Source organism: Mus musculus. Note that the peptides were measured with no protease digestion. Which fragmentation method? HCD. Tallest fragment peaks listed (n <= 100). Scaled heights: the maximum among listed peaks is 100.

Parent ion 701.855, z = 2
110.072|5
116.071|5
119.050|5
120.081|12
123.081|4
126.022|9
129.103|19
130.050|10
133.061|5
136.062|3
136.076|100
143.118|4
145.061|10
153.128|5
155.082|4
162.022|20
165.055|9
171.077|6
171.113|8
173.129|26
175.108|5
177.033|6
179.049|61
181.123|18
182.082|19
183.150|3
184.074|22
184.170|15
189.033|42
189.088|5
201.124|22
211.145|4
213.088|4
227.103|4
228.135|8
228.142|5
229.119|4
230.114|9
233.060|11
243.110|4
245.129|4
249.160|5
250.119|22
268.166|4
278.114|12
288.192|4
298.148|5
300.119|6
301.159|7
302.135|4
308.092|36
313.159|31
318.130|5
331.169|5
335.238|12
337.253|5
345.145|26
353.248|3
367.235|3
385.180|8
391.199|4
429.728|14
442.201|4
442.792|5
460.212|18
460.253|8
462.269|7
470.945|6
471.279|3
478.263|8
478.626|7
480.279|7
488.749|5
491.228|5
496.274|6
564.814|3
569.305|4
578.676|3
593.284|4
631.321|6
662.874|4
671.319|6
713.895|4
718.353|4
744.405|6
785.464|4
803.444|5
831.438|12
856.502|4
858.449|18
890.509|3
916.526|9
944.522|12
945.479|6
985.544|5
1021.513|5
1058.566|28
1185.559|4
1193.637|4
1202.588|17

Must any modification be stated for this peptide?
No, there is none to report.

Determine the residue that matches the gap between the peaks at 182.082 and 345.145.
A difference of 163.063 is observed; it matches tyrosine (Y), residue mass 163.063.

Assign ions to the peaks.
mz,ion
136.076,Y immonium
173.129,a2
182.082,y1
201.124,b2
300.119,internal SPD
345.145,y2
391.199,internal YIN
569.305,b5
593.284,y9-NH3++
631.321,internal PDRVY
744.405,internal PDRVYI
803.444,a7
831.438,b7
916.526,a8
944.522,b8
1058.566,b9
1185.559,y9-NH3
1202.588,y9

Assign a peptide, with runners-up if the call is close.
ISPDRVYINYY, 99%

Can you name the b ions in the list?
b2, b5, b7, b8 and b9.

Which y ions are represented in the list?
y1, y2 and y9.

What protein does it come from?
Macrophage migration inhibitory factor (Mif, P34884), residues 90 to 100.